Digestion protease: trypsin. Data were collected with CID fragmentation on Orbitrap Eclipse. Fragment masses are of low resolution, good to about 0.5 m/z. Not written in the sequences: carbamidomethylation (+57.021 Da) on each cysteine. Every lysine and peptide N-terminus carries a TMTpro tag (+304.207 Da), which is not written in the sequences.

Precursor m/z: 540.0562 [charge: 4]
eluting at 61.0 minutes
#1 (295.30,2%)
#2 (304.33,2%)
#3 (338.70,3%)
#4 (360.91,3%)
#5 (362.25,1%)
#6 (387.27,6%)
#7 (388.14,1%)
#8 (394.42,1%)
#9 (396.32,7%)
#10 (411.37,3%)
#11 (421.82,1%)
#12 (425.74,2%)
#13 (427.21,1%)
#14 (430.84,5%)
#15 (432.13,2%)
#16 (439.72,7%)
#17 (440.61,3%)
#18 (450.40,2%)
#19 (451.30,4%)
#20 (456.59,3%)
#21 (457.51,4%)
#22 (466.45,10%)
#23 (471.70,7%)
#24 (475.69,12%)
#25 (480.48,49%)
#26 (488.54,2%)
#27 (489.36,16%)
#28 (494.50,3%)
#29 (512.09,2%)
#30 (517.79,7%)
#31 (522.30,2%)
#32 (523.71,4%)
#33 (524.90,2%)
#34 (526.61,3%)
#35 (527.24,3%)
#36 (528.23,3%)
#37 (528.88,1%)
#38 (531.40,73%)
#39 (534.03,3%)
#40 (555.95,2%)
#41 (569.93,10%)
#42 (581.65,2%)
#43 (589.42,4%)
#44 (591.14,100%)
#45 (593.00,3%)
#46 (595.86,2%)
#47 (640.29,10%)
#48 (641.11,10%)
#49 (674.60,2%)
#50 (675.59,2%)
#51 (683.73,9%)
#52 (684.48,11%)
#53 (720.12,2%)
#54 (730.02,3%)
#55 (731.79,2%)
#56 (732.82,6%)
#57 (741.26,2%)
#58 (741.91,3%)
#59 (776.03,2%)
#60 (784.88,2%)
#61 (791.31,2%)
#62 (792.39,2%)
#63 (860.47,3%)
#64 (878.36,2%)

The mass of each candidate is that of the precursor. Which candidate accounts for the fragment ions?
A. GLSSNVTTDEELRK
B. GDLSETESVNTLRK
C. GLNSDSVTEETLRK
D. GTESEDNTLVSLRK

C. Ion types: b and y; matched: 9 for A, 11 for B, 20 for C and 8 for D.

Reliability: very strong, 99%
Labelled peaks: 591.14 [y7++] | 480.48 [b7-H2O++] | 489.36 [b7++] | 475.69 [y5++ or b2] | 640.29 [y8++] | 683.73 [y9++] | 451.30 [y1] | 860.47 [b6-H2O]